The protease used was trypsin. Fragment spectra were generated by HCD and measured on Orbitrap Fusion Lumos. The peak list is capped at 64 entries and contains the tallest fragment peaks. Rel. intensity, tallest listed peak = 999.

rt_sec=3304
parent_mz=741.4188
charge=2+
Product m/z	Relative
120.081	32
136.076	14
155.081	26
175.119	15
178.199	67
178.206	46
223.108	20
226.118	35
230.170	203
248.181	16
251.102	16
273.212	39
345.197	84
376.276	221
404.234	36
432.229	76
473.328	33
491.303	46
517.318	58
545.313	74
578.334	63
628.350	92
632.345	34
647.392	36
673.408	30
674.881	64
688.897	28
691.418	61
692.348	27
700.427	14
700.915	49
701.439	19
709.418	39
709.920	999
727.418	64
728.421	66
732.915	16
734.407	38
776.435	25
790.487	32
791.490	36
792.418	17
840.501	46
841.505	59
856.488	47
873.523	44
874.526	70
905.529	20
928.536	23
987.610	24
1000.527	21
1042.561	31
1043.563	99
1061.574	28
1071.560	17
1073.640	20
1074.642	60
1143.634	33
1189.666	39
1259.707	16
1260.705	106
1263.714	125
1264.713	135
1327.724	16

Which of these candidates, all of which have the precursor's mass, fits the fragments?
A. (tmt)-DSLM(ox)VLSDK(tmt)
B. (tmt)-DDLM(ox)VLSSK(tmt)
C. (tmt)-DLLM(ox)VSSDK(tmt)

Candidate A: (tmt)-DSLM(ox)VLSDK(tmt).

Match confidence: high, 99%
Marked peaks:
376.276  y1+
230.170  tag ion
628.350  b4-CH4SO+
345.197  b1+
432.229  b2+
545.313  b3+
727.418  b5-CH4SO+
578.334  y3+
691.418  y4+
517.318  a3+
840.501  b6-CH4SO+
491.303  y2+
873.523  y6-CH4SO+
709.418  prec-CH4SO++
404.234  a2+
790.487  y5+
1042.561  b8-CH4SO+
673.408  y4-H2O+
692.348  b4+
1073.640  y8-CH4SO+